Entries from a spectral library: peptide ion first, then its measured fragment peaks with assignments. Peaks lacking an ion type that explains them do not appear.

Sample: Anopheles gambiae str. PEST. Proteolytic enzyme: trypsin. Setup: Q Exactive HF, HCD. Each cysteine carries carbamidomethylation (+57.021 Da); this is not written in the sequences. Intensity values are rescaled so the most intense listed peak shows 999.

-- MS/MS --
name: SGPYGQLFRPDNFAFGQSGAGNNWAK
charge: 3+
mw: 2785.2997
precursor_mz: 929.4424
mz RelativeIntensity Ion
218.150 122 y2
219.111 76 int FA
233.129 646 int PY-28
242.113 294 b3
261.124 143 int PY
327.129 165 int PDN
369.187 77 int RPD
387.166 79 b4-18
404.230 134 y3
444.186 119 b5-18
446.202 120 int PYGQ
518.272 159 y4
632.315 81 y5
689.333 496 y6
703.340 92 b7
740.340 134 b13^2
760.370 167 y7
775.858 87 b14^2
817.397 863 y8
850.416 94 b8
887.405 123 y9-17
904.422 903 y9
968.939 95 y18^2
1006.503 652 b9
1015.473 101 y10-17
1032.485 88 y10
1042.484 131 y19^2
1069.504 77 b21-17^2
1072.488 156 y11-17
1089.502 999 y11
1191.570 307 y22^2
1218.585 126 b11
1219.545 151 y12-17
1236.574 448 y12
1307.596 272 y13
1320.583 95 b25^2
1550.731 297 b14
1551.713 144 y15-17
1568.737 118 y15
Match probability: 99%

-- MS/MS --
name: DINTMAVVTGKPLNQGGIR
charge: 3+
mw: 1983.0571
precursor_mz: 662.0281
mz RelativeIntensity Ion
143.118 48 int AV-28
158.094 40 y1-17
171.112 67 int AV
175.121 49 y1
186.124 240 int GK
188.104 36 int NT-28
198.088 122 int NT-18
201.123 999 a2
203.084 35 int MA
216.098 183 int NT
229.119 72 b2
233.095 48 int TM
287.174 37 int TGK
304.135 36 int TMA
343.160 46 b3
386.240 35 int VTGK
418.175 115 int NTMA
426.197 42 b4-18
444.209 51 b4
570.828 41 y11^2
644.348 70 y6
854.484 939 y8
982.572 50 y9
1039.591 183 y10
1140.658 255 y11
1239.706 193 y12
1338.791 37 y13
Match probability: 99%